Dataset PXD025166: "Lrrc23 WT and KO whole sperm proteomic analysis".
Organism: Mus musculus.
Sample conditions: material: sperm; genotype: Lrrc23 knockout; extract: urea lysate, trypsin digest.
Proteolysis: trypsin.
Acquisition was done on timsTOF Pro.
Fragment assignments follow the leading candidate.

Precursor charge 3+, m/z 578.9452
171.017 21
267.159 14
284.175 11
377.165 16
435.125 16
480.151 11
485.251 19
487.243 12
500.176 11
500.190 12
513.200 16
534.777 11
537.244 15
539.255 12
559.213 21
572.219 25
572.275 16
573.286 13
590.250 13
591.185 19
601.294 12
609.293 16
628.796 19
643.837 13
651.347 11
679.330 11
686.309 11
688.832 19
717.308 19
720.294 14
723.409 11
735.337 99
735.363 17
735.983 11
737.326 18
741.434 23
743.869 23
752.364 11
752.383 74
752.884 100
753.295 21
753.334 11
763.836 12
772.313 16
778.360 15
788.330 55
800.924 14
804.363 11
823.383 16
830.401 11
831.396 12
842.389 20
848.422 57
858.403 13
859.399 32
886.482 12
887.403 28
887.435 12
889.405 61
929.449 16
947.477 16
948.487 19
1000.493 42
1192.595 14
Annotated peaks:
284.18 → y2 +HK
485.25 → y4 +SN
572.28 → y5 +S
735.34 → y6 +Y
848.42 → y7 +I
947.48 → y8 +V
651.35 → y11(2+) +RPT
752.38 → y13(2+) +SD
788.33 → b7
887.40 → b8 +V
1000.49 → b9 +I
830.40 → y7-H2O
831.40 → y7-NH3
743.87 → y13-NH3(2+)
823.38 → y14-H2O(2+)
572.22 → b5-H2O
752.88 → y13(2+)+i
948.49 → y8+i
Peptide matches:
#1 AC(cam)SDRPTVIYSSNHK - almost certain
Mods: carbamidomethylation on C2; Calculated mass: 1733.8155 Da; Matched intensity: 46%; Backbone bonds with an ion: 8 of 14; Protein match: DNA damage-binding protein 1 (Ddb1, Q3U1J4); Measured neutral mass: 1733.814 Da; Termini: one end was not made by the enzyme; Order not shown by the fragments: A1-C2, S3-D4, R5-T7, S12-N13, H14-K15